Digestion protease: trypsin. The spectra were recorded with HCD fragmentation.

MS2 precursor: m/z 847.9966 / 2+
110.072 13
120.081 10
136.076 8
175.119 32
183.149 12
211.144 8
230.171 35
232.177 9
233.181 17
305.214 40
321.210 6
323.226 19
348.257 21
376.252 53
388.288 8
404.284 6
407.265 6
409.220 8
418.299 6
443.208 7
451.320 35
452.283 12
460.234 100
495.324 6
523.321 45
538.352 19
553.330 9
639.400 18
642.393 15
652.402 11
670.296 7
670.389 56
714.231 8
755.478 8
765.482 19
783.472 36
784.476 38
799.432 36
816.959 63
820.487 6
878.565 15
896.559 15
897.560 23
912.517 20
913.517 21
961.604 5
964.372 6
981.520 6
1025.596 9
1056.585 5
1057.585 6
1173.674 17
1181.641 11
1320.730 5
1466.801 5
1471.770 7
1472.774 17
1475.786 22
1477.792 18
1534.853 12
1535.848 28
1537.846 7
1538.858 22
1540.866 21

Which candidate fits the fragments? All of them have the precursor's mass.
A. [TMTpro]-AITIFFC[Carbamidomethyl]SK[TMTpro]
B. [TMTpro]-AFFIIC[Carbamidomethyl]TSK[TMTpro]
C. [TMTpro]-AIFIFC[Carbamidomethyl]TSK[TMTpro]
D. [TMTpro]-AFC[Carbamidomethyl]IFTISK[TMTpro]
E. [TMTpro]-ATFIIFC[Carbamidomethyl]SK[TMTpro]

Choose B, [TMTpro]-AFFIIC[Carbamidomethyl]TSK[TMTpro]. The b and y ions that match come to 3 for A, 12 for B, 7 for C, 4 for D and 3 for E.

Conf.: 99%
What each peak is: 670.39 b3, 376.25 b1, 523.32 b2, 305.21 whole tag, 799.43 y4, 783.47 b4, 451.32 y1, 913.52 y5 isotope, 348.26 a1, 912.52 y5, 538.35 y2, 639.40 y3, 642.39 a3, 896.56 b5, 120.08 imm. F, 1025.60 y6, 755.48 a4, 495.32 a2, 1057.59 b6 isotope, 1056.59 b6